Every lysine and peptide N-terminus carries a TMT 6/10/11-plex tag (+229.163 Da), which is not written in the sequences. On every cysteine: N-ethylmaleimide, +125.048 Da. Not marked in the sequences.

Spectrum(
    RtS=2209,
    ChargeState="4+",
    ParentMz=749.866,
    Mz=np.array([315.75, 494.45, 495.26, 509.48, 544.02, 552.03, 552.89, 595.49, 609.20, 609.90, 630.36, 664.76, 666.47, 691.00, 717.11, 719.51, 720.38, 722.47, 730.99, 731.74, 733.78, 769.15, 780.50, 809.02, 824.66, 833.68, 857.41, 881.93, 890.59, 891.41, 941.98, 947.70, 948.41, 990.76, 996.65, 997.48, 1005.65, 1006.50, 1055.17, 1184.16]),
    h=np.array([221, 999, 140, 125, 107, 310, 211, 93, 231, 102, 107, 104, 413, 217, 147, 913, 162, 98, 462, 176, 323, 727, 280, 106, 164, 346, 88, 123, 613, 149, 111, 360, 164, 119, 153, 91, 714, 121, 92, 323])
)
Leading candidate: REDEEESLNEVGYDDIGGCRK - firm
Elemental formula: C119[13C]8H200N32[15N]2O47S
Share of listed intensity explained: 74%
Backbone bonds with an ion: 9 of 20
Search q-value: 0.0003
From protein: Transitional endoplasmic reticulum ATPase (Vcp, Q01853)
Protein positions: 191-211
Taxon: Mus musculus
Ion assignments:
  494.45 y6++
  552.03 y7++
  691.00 y9++
  719.51 y10++
  769.15 y11++
  833.68 y12++
  990.76 y15++
  1055.17 y16++
  1184.16 y18++
  630.36 b3
  315.75 b3++
  509.48 b6++
  666.47 b9++
  730.99 b10++
  780.50 b11++
  809.02 b12++
  948.41 b14++
  1005.65 b15++
  857.41 y5-NH3
  996.65 b15-H2O++
  609.20 b8++ or y8++
  890.59 y13++ or b13++

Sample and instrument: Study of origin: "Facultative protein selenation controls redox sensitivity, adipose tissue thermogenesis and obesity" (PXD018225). The biological material was derived from Mus musculus. Proteins were subjected to digestion with trypsin. MS2 spectra: CID, acquired on LTQ Orbitrap Velos. The fragment scans are low resolution (about ±0.5 m/z).